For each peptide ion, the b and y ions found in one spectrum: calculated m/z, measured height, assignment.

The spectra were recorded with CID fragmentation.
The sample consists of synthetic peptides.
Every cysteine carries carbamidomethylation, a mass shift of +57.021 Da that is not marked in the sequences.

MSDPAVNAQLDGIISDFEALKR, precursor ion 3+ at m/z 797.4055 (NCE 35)
334.1067: 4 "b3"
382.2267: 2 "y6++"
483.2562: 1 "y8++"
502.1966: 3 "b5"
539.7982: 2 "y9++"
601.2650: 13 "b6"
624.8510: 3 "y11++"
682.3644: 3 "y12++"
715.3079: 3 "b7"
738.9065: 4 "y13++"
763.4461: 2 "y6"
786.3451: 3 "b8"
802.9358: 3 "y14++"
838.4543: 16 "y15++"
878.4730: 2 "y7"
895.4758: 87 "y16++"
945.0100: 25 "y17++"
965.5051: 3 "y8"
980.5286: 13 "y18++"
1029.0549: 100 "y19++"
1078.5891: 3 "y9"
1086.5684: 31 "y20++"
1130.0845: 25 "y21++"
1248.6947: 2 "y11"

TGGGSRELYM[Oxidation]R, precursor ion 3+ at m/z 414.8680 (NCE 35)
159.0764: 16 "b2"
216.0979: 2 "b3"
322.1544: 1 "y2"
323.1512: 1 "b7++"
379.6932: 3 "b8++"
442.2263: 2 "y6++"
485.2177: 8 "y3"
514.2531: 11 "y8++"
542.7639: 92 "y9++"
571.2746: 100 "y10++"

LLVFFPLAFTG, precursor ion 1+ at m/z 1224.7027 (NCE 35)
395.1925: 1 "y4"
508.2766: 3 "y5"
605.3293: 62 "y6"
620.3807: 6 "b5"
717.4334: 4 "b6"
752.3978: 22 "y7"
830.5175: 12 "b7"
899.4662: 14 "y8"
901.5546: 97 "b8"
998.5346: 5 "y9"
1048.6230: 100 "b9"
1149.6707: 67 "b10"

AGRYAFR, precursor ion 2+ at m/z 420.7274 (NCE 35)
129.0659: 15 "b2"
175.1190: 88 "y1"
224.6188: 3 "b4++"
260.1373: 4 "b5++"
278.6476: 29 "y4++"
285.1670: 31 "b3"
322.1874: 22 "y2"
333.6715: 4 "b6++"
356.6981: 12 "y5++"
385.2088: 24 "y6++"
393.2245: 65 "y3"
448.2303: 11 "b4"
519.2674: 32 "b5"
556.2878: 89 "y4"
666.3358: 100 "b6"